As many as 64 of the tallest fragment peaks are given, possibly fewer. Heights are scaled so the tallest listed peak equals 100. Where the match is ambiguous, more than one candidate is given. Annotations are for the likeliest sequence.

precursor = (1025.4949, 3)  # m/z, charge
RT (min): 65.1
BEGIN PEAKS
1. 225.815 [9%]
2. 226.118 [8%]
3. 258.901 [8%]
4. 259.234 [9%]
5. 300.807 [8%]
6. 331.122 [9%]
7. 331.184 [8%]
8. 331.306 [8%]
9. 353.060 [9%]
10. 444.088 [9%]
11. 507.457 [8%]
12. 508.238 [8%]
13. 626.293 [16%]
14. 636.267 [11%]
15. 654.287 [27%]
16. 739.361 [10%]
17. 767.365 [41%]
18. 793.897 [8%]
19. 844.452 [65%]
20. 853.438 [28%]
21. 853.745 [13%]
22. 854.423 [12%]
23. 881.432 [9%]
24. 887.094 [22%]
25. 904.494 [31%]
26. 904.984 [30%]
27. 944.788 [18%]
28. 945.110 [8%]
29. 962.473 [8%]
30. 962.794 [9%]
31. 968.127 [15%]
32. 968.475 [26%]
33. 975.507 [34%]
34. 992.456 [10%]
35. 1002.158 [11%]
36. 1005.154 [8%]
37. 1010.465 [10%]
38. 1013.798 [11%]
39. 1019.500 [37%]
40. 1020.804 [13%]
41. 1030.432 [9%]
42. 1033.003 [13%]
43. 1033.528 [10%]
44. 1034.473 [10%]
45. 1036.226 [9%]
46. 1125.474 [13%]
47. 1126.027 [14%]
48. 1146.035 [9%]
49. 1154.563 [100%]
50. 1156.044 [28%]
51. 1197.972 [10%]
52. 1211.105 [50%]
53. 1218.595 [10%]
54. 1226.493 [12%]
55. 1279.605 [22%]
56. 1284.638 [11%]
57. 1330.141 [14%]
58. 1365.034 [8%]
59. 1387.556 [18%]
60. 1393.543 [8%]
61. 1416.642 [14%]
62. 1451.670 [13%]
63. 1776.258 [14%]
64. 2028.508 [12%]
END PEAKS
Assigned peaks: 1154.563 is y19^2 | 844.452 is y13^2 | 1211.105 is y20^2 | 767.365 is b8 | 1019.500 is precursor-H2O^3 | 975.507 is y15^2 | 654.287 is b7 | 1279.605 is y21^2 | 1387.556 is b14 | 968.127 is y25^3 | 1126.027 is y18^2 | 1330.141 is y22^2 | 1451.670 is y25^2 | 1033.003 is y16^2 | 1125.474 is b12 | 636.267 is b7-H2O | 1010.465 is b11 | 992.456 is b19^2 | 1146.035 is y19-NH3^2 | 226.118 is b3-H2O
Peptide: ATAGDTHLGGEDFDNRLVNHFVEEFKR
Posterior probability: 90%
Mods: none; Calculated monoisotopic mass: 3073.4642 Da; Error: -0.4 ppm; Explained intensity: 49%; Bond coverage: 10 of 26; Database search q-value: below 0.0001; From protein: Heat shock 70 kDa protein 1A (HSPA1A, P0DMV8); Species: Homo sapiens; Neutral mass: 3073.463 Da; Order taken from the database: A1-T2, A3-D5, G10-E11, F13-D14, N15-N19, H20-R27

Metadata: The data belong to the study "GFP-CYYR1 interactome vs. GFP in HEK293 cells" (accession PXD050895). Organism: Homo sapiens. Recorded for this sample: strain: HEK293; material: cell lysate; extract: GFP-Trap affinity pull-down. The proteins had been digested by trypsin. The fragmentation method was HCD, and the measurements were made on Q Exactive HF-X.